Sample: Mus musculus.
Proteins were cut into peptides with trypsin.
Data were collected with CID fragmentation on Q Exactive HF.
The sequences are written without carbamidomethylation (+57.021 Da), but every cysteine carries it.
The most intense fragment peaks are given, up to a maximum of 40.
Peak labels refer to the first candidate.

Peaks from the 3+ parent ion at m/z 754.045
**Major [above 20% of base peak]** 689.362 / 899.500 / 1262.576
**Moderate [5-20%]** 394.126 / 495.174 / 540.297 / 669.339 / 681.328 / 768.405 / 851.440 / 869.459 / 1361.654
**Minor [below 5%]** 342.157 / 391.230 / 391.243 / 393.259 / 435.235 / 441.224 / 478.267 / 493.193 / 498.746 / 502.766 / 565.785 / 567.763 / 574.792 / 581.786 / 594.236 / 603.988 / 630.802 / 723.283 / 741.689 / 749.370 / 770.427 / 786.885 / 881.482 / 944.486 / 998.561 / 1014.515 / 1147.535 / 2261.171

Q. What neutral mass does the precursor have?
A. 2259.113 Da, the result of (m/z minus 1.00728) times 3.

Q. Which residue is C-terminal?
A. Lysine, written K.

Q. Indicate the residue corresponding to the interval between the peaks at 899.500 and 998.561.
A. The difference is 99.061, which corresponds to valine (V), residue mass 99.068.

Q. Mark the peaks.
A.
m/z 391.230: y3 +PFK
m/z 478.267: y4 +S
m/z 689.362: y6 +PN
m/z 899.500: y8 +PI
m/z 998.561: y9 +V
m/z 342.157: b3 +GFH
m/z 441.224: b4 +V
m/z 540.297: b5 +V
m/z 669.339: b6 +E
m/z 768.405: b7 +V
m/z 869.459: b8 +T
m/z 435.235: b8++
m/z 1147.535: b10 +YD
m/z 1262.576: b11 +D
m/z 1361.654: b12 +V
m/z 681.328: b12++
m/z 881.482: y8-H2O
m/z 851.440: b8-H2O
m/z 1014.515: b9-H2O
m/z 394.126: int YDD
m/z 493.193: int YDDV
m/z 495.174: int TYDD

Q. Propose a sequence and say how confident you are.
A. GFHVVEVTYDDVPIPNSPFK
Assignment confidence: confident, 99%